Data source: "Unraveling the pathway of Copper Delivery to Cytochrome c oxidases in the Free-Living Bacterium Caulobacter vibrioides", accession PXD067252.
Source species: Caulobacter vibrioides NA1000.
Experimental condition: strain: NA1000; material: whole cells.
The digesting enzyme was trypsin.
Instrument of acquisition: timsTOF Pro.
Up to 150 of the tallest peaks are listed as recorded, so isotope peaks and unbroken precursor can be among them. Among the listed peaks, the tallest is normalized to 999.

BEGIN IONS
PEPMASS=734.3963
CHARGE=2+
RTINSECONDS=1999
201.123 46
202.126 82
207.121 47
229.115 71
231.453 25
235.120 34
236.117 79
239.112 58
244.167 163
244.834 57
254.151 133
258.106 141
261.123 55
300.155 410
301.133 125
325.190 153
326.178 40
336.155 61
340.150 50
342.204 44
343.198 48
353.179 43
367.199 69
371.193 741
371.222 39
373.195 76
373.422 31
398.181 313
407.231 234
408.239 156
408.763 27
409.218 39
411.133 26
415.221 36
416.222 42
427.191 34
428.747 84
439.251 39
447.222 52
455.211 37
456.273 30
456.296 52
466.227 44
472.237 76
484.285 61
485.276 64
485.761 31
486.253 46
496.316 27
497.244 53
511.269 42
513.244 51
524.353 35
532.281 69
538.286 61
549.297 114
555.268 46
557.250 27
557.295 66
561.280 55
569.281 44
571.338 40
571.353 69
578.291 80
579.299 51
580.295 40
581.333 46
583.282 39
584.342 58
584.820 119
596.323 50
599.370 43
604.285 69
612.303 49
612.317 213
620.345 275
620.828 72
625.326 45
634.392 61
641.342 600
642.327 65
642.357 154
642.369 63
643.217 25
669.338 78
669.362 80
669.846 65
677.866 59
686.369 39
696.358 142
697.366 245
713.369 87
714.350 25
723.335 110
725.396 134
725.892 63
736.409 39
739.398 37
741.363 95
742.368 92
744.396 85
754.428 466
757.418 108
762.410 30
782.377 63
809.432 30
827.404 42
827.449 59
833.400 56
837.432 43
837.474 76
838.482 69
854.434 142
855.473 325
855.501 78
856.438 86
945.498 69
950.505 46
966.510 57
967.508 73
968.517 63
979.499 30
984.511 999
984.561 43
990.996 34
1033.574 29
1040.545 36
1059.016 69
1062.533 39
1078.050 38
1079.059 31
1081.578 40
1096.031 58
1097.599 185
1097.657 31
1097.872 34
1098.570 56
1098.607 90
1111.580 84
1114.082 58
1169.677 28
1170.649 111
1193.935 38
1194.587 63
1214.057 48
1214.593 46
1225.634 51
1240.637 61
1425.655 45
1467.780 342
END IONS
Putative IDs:
1. LDAAIETLPHYPK (0.99)
Modifications: none; Formula: C68H106N16O20; Error: +0.8 ppm; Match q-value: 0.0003; Protein's organism: Caulobacter vibrioides; Specificity: one end was not made by the enzyme
Ion assignments: 201.123 (a2+) | 229.115 (b2+) | 235.120 (internal PH) | 244.167 (y2+) | 261.123 (internal YP) | 300.155 (b3+) | 343.198 (a4+) | 353.179 (b4-H2O+) | 371.193 (b4+) | 398.181 (internal PHY) | 407.231 (y3+) | 415.221 (internal AIET) | 484.285 (b5+) | 511.269 (internal LPHY) | 549.297 (y9++) | 584.820 (y10++) | 620.345 (y11++) | 641.342 (y5+) | 669.338 (y12-NH3++) | 677.866 (y12++) | 696.358 (b7-H2O+) | 725.396 (parent-H2O++) | 725.892 (parent-H2O++ isotope) | 754.428 (y6+) | 809.432 (b8-H2O+) | 827.449 (b8+) | 837.474 (y7-H2O+) | 838.482 (y7-H2O+ isotope) | 855.473 (y7+) | 966.510 (y8-H2O+) | 967.508 (y8-NH3+) | 968.517 (y8-NH3+ isotope) | 984.511 (y8+) | 1097.599 (y9+) | 1467.780 (parent+)